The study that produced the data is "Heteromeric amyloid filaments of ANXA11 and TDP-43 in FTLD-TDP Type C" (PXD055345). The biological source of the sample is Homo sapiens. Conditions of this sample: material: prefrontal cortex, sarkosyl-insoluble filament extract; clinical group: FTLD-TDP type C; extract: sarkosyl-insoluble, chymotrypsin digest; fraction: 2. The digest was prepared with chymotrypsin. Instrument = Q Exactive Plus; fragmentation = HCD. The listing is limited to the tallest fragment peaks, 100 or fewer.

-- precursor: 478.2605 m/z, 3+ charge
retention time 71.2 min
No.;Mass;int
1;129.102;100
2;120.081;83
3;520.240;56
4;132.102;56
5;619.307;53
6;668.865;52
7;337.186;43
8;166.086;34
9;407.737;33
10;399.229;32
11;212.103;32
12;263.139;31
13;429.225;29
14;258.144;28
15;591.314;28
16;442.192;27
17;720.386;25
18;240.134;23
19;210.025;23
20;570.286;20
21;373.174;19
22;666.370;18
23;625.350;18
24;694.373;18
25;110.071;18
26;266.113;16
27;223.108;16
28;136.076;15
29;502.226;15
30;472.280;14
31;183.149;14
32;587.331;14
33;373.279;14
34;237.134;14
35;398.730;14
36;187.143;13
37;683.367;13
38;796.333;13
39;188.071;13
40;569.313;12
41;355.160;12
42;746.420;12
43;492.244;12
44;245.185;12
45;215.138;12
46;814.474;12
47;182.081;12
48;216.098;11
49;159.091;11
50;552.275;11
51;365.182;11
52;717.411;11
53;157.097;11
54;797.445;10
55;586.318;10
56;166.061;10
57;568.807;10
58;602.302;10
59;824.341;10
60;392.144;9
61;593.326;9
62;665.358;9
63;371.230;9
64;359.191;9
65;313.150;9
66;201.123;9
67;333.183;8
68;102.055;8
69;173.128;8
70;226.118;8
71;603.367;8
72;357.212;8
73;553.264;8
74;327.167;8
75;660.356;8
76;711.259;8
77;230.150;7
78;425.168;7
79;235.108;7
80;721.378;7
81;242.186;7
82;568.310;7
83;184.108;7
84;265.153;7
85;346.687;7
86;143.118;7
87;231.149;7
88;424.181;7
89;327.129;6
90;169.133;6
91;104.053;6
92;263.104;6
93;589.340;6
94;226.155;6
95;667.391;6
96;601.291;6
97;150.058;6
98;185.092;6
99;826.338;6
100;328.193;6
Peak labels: 132.102 -> y1, 245.185 -> y2, 373.279 -> y3, 187.143 -> y3(2+), 603.367 -> y5, 717.411 -> y6, 814.474 -> y7, 407.737 -> y7(2+), 258.144 -> b2, 373.174 -> b3, 520.240 -> b4, 619.307 -> b5, 797.445 -> y7-17, 398.730 -> y7-18(2+), 399.229 -> y7-17(2+), 240.134 -> b2-18, 355.160 -> b3-18, 502.226 -> b4-18, 601.291 -> b5-18, 230.150 -> a2, 492.244 -> a4, 591.314 -> a5, 313.150 -> internal PNT, 359.191 -> internal TEK, 371.230 -> internal EKI, 392.144 -> internal EDF, 442.192 -> internal PNTE, 570.286 -> internal PNTEK, 683.367 -> internal PNTEKI, 102.055 -> imm. E, 120.081 -> imm. F
Leading candidate: KEDFVPNTEKIL
Chance of being right: 99%
Modifications: none; Chemical formula: C65H105N15O21; Calculated mass: 1431.7609 Da; Precursor error: -0.9 ppm; Bond coverage: 9 of 11; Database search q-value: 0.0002; Source protein: Small integral membrane protein 26 (SMIM26, A0A096LP01); Neutral mass: 1431.760 Da